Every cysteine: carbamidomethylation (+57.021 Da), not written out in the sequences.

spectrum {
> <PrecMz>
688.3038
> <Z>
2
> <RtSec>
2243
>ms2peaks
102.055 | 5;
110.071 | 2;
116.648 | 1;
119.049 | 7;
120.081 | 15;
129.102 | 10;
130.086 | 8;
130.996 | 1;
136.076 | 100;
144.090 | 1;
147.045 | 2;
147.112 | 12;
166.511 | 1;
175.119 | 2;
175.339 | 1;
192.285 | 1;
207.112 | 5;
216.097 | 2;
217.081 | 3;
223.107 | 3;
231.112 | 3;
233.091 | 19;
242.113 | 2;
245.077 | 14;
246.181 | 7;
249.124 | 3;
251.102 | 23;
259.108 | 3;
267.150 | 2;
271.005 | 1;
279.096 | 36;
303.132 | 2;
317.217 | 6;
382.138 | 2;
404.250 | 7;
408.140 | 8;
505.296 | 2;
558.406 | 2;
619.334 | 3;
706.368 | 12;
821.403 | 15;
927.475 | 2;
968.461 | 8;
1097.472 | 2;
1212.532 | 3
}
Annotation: 147.112 [y1], 246.181 [y2], 317.217 [y3], 404.250 [y4], 505.296 [y5], 619.334 [y6], 706.368 [y7], 821.403 [y8], 968.461 [y9], 1212.532 [y11], 279.096 [b2], 408.140 [b3], 129.102 [y1-H2O], 130.086 [y1-NH3], 251.102 [a2], 216.097 [int. NT], 217.081 [int. DE-CO], 245.077 [int. DE], 102.055 [imm E], 120.081 [imm F], 136.076 [imm Y]
Candidate sequences:
  YDEFDSNTSAVK - 99%
Calculated mass: 1374.5939 Da | Precursor mass error: -0.6 ppm | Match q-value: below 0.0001 | Protein: Lipoprotein (HMPREF9195_01508, A0AA87NQS1) | Measured neutral mass: 1374.593 Da | Stretches of unproven order: none

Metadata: The sample: material: cell pellet. Digestion was done with trypsin. Data acquired on Q Exactive.